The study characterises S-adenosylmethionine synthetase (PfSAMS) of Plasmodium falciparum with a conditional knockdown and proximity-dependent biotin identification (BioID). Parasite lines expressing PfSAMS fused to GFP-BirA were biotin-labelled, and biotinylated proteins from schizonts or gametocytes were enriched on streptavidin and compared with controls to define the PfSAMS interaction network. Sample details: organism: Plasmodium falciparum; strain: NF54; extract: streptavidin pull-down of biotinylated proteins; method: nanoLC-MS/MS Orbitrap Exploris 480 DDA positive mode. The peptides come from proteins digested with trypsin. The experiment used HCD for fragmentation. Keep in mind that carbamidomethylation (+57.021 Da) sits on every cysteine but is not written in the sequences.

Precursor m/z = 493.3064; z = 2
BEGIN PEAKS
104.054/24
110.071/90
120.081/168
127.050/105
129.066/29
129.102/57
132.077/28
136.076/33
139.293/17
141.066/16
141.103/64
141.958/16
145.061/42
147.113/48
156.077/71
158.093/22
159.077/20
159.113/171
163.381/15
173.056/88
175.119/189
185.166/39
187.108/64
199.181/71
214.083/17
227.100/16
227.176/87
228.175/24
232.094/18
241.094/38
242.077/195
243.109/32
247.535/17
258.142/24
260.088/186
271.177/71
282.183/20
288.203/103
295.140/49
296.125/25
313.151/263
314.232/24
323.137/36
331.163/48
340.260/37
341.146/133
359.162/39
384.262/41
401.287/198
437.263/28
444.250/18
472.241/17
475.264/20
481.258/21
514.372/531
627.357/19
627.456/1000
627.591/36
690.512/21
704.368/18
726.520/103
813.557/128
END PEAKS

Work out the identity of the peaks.
a2 145.06; y1-17 158.09; internal SV-28 159.11; b2 173.06; y1 175.12; internal SV 187.11; internal IL-28 199.18; internal IL 227.18; a3 232.09; b3-18 242.08; b3 260.09; y2-17 271.18; y2 288.20; y5^2+ 314.23; internal ILI 340.26; b4-18 341.15; y3-17 384.26; y3 401.29; b5 472.24; y4 514.37; y5 627.46; y6 726.52; y7 813.56

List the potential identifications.
#1 GDSVILILR | near certain